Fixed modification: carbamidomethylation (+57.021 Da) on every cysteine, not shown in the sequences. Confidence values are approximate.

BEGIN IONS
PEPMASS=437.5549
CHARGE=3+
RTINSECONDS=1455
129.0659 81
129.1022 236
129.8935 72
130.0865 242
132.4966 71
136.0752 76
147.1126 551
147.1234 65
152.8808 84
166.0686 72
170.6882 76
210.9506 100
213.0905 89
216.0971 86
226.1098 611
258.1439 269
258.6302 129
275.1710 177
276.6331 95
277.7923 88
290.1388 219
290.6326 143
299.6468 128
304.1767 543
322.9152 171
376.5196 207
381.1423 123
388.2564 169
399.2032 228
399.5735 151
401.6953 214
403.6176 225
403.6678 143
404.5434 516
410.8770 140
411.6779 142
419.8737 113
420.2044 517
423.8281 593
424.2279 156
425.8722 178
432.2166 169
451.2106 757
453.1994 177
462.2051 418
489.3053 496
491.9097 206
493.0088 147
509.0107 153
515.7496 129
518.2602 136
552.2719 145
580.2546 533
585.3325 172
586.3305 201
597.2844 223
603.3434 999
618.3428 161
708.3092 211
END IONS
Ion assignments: y1 (147.1126), y2 (275.1710), y3 (388.2564), y4 (489.3053), y5 (603.3434), b2 (304.1767), b3 (451.2106), b3^2+ (226.1098), b4 (580.2546), b4^2+ (290.6326), b5 (708.3092), b6^2+ (411.6779), b7^2+ (462.2051), y1-H2O (129.1022), y1-NH3 (130.0865), y2-NH3 (258.1439), y5-H2O (585.3325), b7-H2O^2+ (453.1994), int(NT) (216.0971)
Best match: RFM[+15.9949]EQNTLQK
Estimated confidence: 99%
PTMs: oxidation on M3 | Chemical formula: C55H91N17O18S | Calculated monoisotopic mass: 1309.6449 Da | Precursor mass error: -1.5 ppm | Share of listed intensity explained: 51% | Organism: Homo sapiens

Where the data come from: The sample analysed here came from Homo sapiens. The protease here was trypsin. Precursors were fragmented using HCD.